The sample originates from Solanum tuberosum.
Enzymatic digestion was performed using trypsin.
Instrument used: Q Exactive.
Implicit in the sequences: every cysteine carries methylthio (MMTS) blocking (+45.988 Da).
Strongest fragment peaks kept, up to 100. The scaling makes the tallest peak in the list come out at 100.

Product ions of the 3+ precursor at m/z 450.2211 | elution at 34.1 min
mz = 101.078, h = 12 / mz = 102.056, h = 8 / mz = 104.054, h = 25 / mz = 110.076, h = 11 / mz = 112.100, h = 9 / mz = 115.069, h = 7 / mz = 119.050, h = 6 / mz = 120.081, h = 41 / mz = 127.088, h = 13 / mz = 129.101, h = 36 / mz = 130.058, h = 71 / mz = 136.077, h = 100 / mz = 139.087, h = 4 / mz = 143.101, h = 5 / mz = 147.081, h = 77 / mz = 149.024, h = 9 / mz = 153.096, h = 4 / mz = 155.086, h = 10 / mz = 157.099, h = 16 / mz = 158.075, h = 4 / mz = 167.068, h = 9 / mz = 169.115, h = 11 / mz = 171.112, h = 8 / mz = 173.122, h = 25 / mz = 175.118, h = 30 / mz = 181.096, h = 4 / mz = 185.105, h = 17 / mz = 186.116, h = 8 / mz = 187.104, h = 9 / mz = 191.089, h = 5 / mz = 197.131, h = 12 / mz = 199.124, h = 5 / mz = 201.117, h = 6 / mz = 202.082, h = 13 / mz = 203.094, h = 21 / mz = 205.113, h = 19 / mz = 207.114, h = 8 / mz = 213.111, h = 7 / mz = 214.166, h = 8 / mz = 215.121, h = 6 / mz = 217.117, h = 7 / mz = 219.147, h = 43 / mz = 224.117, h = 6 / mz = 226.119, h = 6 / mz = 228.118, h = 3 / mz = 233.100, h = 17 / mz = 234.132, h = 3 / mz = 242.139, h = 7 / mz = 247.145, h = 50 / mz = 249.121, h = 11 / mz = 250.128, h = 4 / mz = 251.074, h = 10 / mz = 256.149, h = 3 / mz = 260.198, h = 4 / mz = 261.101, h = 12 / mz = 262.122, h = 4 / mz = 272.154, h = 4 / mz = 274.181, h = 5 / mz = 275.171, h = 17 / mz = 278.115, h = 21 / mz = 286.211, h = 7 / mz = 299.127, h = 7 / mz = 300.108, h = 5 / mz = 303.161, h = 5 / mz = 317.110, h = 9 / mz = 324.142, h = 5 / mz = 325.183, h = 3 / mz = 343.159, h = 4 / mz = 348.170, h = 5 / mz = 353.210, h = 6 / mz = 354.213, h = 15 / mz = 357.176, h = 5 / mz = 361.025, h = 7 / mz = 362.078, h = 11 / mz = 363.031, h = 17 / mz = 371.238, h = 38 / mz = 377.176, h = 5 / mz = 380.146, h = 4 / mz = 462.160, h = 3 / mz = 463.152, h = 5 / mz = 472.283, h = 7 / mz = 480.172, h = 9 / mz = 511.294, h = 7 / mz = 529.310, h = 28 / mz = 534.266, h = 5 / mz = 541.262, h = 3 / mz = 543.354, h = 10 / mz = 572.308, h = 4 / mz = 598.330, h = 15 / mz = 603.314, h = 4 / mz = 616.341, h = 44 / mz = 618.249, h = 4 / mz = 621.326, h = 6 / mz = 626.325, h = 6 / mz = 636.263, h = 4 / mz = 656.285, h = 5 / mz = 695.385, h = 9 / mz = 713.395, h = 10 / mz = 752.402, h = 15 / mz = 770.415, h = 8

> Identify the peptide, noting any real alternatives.
YNSDVGPSGTPVR
Estimated confidence: 0.99

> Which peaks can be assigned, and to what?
[(136.08, "Imm-Y"), (616.34, "y6+"), (371.24, "y3+"), (175.12, "y1+"), (529.31, "y5+"), (278.12, "b2+"), (752.40, "y8-H2O+"), (354.21, "y3-NH3+"), (598.33, "y6-H2O+"), (713.40, "y7+"), (480.17, "b4+"), (695.39, "y7-H2O+"), (317.11, "internal-NSD"), (770.42, "y8+"), (511.29, "y5-H2O+"), (472.28, "y4+"), (463.15, "b4-NH3+"), (636.26, "b6+"), (343.16, "internal-PSGT"), (618.25, "b6-H2O+"), (462.16, "b4-H2O+"), (256.15, "y5-H2O++")]

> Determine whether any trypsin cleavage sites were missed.
Zero.